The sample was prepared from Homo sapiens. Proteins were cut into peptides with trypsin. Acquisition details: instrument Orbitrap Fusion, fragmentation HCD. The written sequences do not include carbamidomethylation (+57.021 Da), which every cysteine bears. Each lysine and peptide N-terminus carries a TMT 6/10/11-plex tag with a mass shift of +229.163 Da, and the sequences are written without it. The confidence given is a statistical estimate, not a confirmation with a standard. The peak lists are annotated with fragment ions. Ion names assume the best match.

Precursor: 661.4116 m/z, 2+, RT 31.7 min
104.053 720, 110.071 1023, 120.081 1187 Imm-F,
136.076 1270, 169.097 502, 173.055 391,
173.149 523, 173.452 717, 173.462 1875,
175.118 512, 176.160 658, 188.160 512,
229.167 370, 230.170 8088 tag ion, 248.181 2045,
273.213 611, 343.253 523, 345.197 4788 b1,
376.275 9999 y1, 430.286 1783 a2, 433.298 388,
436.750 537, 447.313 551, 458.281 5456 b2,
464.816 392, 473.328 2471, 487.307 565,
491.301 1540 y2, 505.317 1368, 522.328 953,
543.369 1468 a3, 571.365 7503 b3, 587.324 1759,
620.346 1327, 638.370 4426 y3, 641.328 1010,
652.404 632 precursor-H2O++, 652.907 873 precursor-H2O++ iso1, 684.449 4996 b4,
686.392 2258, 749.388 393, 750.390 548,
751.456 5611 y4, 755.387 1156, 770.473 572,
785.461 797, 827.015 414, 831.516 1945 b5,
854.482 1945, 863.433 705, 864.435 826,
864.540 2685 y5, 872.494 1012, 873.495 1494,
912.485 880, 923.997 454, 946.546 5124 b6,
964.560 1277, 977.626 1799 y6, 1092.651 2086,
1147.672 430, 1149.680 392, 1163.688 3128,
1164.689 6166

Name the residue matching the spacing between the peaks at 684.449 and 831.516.
They sit 147.067 apart, and that matches phenylalanine (F) (residue mass 147.068).

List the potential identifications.
DLIIFDK (almost certain, 99%)

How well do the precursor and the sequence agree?
Calculation gives m/z 661.4102, hence an error of +2.1 ppm.

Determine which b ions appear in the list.
b1, b2, b3, b4, b5 and b6.